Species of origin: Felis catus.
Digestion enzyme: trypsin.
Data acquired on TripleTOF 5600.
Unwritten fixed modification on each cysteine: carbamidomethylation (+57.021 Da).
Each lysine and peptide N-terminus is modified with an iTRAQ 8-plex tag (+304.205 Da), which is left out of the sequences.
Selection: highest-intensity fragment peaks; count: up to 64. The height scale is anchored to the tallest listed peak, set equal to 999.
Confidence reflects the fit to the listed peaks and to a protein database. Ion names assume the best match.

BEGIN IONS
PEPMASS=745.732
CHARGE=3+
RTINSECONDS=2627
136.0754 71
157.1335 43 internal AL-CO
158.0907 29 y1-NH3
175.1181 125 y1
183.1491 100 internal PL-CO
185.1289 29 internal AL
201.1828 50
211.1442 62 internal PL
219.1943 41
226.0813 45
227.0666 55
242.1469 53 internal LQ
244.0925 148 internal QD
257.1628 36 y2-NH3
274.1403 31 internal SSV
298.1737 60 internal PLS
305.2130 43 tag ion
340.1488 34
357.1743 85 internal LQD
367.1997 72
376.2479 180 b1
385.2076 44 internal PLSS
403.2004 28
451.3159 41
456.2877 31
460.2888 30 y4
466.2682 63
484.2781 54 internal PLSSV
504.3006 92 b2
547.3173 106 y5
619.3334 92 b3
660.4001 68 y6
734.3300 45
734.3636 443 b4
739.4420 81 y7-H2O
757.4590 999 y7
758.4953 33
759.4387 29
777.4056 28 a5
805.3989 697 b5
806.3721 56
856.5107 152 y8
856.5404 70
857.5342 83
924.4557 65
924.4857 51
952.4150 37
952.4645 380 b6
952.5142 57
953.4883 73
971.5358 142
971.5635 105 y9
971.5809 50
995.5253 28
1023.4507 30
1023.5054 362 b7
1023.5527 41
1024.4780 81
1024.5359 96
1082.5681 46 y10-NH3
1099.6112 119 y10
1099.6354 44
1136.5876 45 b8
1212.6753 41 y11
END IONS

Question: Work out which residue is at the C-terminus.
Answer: Arginine, written R.

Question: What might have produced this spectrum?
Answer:
- AQDDAFALQDVPLSSVVR (0.99)

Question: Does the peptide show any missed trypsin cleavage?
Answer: None were missed.

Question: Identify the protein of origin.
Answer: Large ribosomal subunit protein uL11m (MRPL11, A0ABI8AS49), residues 125 to 142.